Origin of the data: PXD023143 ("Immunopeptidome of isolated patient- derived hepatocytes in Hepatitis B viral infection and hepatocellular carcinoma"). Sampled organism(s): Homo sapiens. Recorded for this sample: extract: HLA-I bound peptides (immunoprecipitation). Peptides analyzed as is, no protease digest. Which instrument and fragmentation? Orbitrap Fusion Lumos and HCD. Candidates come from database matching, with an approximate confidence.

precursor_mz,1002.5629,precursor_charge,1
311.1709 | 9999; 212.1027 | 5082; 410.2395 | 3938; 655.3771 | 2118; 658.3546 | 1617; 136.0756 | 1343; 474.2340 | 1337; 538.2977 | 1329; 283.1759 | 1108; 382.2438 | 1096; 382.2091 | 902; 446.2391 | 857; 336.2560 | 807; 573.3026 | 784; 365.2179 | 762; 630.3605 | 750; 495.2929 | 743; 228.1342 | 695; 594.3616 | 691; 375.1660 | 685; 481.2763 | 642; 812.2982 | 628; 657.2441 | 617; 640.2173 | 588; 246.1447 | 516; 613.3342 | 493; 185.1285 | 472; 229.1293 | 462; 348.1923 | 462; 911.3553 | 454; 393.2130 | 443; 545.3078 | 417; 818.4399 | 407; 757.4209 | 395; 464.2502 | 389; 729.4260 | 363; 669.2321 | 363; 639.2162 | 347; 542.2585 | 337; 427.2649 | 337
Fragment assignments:
136.0756 → Imm-Y
185.1285 → b2
228.1342 → y2-H2O
246.1447 → y2
348.1923 → b3
542.2585 → b5-NH3
630.3605 → a6
655.3771 → y6
658.3546 → b6
729.4260 → a7
757.4209 → b7
818.4399 → y7
Hits:
1. ALYPNVVQV | 99%
PTMs: none
Stretches of unproven order: A1-L2, P4-V6, Q8-V9